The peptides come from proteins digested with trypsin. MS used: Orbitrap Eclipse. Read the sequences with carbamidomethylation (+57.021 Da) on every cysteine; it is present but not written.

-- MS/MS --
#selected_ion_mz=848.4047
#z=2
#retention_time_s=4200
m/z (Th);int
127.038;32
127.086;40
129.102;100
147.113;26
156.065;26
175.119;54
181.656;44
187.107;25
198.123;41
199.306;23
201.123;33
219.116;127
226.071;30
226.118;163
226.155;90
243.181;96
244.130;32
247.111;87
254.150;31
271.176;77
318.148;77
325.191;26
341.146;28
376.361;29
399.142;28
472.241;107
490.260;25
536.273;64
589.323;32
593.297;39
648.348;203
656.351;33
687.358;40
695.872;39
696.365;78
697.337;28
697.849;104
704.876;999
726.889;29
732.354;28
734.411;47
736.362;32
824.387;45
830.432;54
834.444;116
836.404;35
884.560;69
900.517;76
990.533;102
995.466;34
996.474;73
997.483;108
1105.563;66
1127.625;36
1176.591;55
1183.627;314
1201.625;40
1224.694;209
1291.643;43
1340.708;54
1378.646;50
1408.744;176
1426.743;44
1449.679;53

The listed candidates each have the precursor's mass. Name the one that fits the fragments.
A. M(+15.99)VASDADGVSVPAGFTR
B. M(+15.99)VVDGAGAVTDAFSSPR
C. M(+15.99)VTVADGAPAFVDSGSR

A: M(+15.99)VASDADGVSVPAGFTR. b and y ion matches: 11 for A, 4 for B and 3 for C.

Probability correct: 99%
Fragment ions: 648.348 -> y6 | 226.118 -> internal PAG | 219.116 -> a2 | 834.444 -> y8 | 990.533 -> y10 | 247.111 -> b2 | 318.148 -> b3 | 1105.563 -> y11 | 1176.591 -> y12 | 175.119 -> y1 | 1449.679 -> y15 | 1378.646 -> y14 | 1291.643 -> y13 | 244.130 -> internal GVS | 254.150 -> b3-CH4SO